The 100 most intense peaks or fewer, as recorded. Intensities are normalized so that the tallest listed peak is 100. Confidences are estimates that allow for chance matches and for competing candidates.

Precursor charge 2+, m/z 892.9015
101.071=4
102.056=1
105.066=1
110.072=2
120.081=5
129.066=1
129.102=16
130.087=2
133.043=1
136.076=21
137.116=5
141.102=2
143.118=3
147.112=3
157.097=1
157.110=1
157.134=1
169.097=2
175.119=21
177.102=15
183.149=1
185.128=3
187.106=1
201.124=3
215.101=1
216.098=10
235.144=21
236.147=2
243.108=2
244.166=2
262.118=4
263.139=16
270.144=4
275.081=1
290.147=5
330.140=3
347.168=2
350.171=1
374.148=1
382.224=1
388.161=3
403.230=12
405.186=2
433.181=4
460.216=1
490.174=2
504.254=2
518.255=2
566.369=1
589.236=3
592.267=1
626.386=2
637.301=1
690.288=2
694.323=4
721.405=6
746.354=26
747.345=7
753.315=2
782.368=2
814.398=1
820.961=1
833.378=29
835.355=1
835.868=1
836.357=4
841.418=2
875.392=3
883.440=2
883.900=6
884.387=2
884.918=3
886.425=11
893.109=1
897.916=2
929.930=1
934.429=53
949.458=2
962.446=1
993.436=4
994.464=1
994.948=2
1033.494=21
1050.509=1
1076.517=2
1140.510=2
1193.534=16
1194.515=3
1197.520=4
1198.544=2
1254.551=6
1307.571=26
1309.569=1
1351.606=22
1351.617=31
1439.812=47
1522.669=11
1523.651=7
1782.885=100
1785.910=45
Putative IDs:
1. YVSQNC(+57.02)VTSPMDIDR (0.99)
PTMs: carbamidomethylation on C6; Formula: C73H117N21O27S2; Monoisotopic mass: 1783.7869 Da; Error: +0.9 ppm; Intensity explained: 40%; Neutral mass: 1783.788 Da; Stretches of unproven order: Y1-V2, P10-M11
Fragment ions:
175.119  y1
290.147  y2
403.230  y3
518.255  y4
746.354  y6
833.378  y7
934.429  y8
1033.494  y9
1193.534  y10
1307.571  y11
1522.669  y13
263.139  b2
350.171  b3
592.267  b5
157.110  y1-H2O
753.315  y13-NH3^2
460.216  b4-H2O
235.144  a2
883.900  precursor-H2O^2
884.387  precursor-NH3^2
330.140  int SQN
374.148  int NC(+57.02)V
490.174  int SQNC(+57.02)
101.071  immonium Q
133.043  immonium C(cam)
136.076  immonium Y
236.147  a2 13C

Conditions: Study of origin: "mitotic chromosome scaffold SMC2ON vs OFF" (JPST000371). Sample from Gallus gallus. Recorded for this sample: material: mitotic chromosome scaffold; silac mix: SMC2 on versus SMC2 off. Enzyme used for proteolysis: trypsin. Spectra from LTQ Orbitrap Velos.